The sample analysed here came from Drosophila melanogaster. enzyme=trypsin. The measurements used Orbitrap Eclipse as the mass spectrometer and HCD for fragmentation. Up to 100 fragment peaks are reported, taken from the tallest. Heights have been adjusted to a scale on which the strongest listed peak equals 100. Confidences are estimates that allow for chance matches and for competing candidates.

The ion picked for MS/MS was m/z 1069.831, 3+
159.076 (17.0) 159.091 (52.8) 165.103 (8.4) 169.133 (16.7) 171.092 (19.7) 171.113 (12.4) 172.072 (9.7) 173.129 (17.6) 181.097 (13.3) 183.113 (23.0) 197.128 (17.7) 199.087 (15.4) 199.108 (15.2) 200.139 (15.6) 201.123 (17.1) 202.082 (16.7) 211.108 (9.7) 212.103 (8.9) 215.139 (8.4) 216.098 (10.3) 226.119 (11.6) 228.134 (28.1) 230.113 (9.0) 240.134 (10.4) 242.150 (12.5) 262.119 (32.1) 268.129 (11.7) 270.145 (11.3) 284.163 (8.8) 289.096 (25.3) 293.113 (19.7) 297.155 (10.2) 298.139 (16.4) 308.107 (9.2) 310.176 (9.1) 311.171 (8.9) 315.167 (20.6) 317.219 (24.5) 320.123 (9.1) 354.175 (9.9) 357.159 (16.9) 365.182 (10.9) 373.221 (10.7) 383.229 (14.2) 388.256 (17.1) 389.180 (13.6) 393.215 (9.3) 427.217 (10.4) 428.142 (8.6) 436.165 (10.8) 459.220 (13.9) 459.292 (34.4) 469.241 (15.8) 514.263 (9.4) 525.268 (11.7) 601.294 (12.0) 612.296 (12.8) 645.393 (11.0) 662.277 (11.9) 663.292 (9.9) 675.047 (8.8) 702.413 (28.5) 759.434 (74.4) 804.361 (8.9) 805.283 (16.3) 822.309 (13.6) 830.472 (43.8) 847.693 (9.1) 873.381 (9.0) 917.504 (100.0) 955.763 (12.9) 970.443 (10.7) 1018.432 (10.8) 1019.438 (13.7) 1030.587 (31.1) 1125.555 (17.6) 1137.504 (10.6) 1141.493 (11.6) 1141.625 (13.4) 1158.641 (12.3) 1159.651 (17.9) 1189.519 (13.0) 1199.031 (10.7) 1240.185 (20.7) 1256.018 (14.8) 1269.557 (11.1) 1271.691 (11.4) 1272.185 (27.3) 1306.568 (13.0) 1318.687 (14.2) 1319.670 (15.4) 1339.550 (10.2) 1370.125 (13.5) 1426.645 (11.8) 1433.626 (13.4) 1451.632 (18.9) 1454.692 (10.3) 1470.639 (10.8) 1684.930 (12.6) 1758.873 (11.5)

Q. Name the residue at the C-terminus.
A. Lysine, symbol K.

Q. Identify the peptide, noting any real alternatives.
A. FNVGEDC(+57.02)PVFDGLYEFC(+57.02)QLSAGGSVAAAVK (firm, 99%)

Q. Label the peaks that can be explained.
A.
- 917.504: y11
- 759.434: y9
- 830.472: y10
- 459.292: y5
- 262.119: b2
- 1030.587: y12
- 702.413: y8
- 317.219: y3
- 315.167: int GSVA
- 388.256: y4
- 357.159: int C(+57.02)PV
- 202.082: int GGS
- 805.283: b7-NH3
- 1318.687: y14
- 459.220: int PVFD
- 1019.438: b9 iso1
- 822.309: b7
- 1141.625: y13-NH3
- 242.150: int VAA
- 1158.641: y13
- 662.277: b6
- 645.393: y7
- 436.165: int FC(+57.02)Q
- 1018.432: b9
- 216.098: int SAG
- 320.123: int FDG

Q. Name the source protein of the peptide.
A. Histone deacetylase HDAC1 (HDAC1, Q94517), residues 92 to 121; number of other genes with the same peptide: 1.

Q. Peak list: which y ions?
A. y3, y4, y5, y7, y8, y9, y10, y11, y12, y13 and y14.